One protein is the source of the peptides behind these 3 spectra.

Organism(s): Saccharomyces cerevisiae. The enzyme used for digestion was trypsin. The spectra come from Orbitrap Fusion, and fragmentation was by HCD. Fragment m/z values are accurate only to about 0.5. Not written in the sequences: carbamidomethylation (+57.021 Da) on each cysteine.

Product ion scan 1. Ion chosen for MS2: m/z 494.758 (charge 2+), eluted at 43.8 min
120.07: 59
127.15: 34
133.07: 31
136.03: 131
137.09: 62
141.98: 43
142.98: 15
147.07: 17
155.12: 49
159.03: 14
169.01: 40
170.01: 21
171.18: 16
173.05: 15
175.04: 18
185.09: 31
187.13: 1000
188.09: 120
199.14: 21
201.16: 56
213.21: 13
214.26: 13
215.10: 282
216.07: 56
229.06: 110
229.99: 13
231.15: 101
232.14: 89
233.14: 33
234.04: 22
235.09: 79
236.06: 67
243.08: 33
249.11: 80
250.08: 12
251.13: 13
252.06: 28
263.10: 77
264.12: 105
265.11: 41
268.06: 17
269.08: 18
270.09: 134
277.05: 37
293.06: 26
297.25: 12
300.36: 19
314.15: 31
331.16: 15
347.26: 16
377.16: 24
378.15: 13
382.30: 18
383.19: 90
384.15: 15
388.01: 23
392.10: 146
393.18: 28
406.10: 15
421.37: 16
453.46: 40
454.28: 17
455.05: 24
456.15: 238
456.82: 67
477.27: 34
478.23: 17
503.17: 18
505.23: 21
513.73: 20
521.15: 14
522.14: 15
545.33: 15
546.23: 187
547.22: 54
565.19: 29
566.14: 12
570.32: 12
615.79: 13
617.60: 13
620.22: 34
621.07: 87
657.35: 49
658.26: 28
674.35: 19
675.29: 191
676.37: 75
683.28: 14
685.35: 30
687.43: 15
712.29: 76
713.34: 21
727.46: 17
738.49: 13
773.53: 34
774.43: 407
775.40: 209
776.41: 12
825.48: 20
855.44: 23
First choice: DVVEYLDK(+8.01)
Match confidence: 99%
Interpreted peaks: 136.03 (imm Y); 155.12 (y1); 187.13 (a2); 215.10 (b2); 252.06 (y2-H2O); 270.09 (y2); 314.15 (b3); 383.19 (y3); 384.15 (y3 isotope); 546.23 (y4); 547.22 (y4 isotope); 657.35 (y5-H2O); 675.29 (y5); 676.37 (y5 isotope); 774.43 (y6); 775.40 (y6 isotope); 855.44 (y7-H2O)

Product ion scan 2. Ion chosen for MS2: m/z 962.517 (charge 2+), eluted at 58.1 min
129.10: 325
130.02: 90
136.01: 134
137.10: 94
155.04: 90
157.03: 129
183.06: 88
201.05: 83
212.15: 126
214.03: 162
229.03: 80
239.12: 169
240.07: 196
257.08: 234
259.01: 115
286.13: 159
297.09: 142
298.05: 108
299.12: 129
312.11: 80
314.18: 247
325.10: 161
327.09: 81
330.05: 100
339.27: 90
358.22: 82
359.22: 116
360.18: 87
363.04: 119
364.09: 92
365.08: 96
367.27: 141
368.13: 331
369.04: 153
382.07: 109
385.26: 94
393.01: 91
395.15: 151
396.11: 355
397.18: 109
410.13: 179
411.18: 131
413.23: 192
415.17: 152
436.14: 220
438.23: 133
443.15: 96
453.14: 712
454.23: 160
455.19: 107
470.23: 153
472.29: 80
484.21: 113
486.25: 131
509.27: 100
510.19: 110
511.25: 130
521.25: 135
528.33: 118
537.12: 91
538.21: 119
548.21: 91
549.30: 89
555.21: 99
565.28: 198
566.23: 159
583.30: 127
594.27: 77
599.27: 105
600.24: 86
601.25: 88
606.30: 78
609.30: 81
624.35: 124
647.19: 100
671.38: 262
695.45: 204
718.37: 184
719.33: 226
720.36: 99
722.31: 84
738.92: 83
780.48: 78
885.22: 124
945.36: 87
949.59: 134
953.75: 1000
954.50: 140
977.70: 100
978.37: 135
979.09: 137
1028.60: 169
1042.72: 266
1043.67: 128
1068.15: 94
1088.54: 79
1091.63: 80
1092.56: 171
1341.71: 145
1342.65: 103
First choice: QQGVGLPTDAYVAIEQVK(+8.01)
Match confidence: 99%
Interpreted peaks: 136.01 (imm Y); 155.04 (y1); 239.12 (b2-H2O); 240.07 (b2-NH3); 257.08 (b2); 286.13 (a3); 297.09 (b3-NH3); 314.18 (b3); 385.26 (a4); 395.15 (b4-H2O); 396.11 (b4-NH3); 397.18 (b4-NH3 isotope); 413.23 (b4); 453.14 (b5-NH3); 454.23 (b5-NH3 isotope); 470.23 (b5); 511.25 (y4); 565.28 (b6-H2O); 583.30 (b6); 606.30 (y5-H2O); 624.35 (y5); 671.38 (y12 2+); 695.45 (y6); 953.75 (p-H2O 2+); 1028.60 (y9); 1341.71 (y12); 1342.65 (y12 isotope)

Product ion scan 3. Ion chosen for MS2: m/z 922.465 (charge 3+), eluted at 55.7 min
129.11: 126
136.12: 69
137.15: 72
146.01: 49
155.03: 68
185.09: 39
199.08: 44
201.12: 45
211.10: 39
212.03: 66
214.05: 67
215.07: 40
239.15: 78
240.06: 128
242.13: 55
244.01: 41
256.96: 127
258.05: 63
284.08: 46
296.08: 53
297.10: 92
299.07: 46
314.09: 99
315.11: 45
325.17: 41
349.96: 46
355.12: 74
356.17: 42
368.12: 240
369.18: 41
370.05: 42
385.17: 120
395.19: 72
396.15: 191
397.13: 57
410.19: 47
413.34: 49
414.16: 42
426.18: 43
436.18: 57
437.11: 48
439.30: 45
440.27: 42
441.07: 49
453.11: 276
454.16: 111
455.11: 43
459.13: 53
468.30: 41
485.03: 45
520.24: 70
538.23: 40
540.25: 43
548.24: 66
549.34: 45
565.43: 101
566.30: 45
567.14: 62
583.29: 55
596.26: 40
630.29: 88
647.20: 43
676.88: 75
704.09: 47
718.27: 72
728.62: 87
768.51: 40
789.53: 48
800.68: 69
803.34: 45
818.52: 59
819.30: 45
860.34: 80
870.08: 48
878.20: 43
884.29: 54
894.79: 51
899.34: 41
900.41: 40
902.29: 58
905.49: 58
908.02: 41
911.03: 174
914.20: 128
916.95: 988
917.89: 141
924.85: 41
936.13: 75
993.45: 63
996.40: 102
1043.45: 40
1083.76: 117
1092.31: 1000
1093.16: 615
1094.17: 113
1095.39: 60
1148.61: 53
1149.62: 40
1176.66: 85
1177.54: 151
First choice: QQGVGLPTDAYVAIEQVK(+8.01)DDGTSTEK(+8.01)
Match confidence: 99%
Interpreted peaks: 129.11 (b2 2+); 136.12 (imm Y); 155.03 (y1); 240.06 (b2-NH3); 256.96 (b2); 284.08 (y2); 296.08 (b3-H2O); 297.10 (b3-NH3); 314.09 (b3); 368.12 (y3-NH3); 369.18 (y3-NH3 isotope); 385.17 (y3); 395.19 (b4-H2O); 396.15 (b4-NH3); 397.13 (b4-NH3 isotope); 453.11 (b5-NH3); 583.29 (b6); 630.29 (y6); 728.62 (y20 3+); 860.34 (y8); 996.40 (y9); 1043.45 (y19 2+); 1092.31 (y20 2+); 1148.61 (y21 2+); 1177.54 (y22 2+)

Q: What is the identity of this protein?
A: 26S proteasome regulatory subunit RPN8 (RPN8, Q08723).

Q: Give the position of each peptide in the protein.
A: QQGVGLPTDAYVAIEQVK (127-144), QQGVGLPTDAYVAIEQVKDDGTSTEK (127-152), DVVEYLDK (206-213).

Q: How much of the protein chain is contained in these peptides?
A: covered=34; length=338 residues; coverage=10%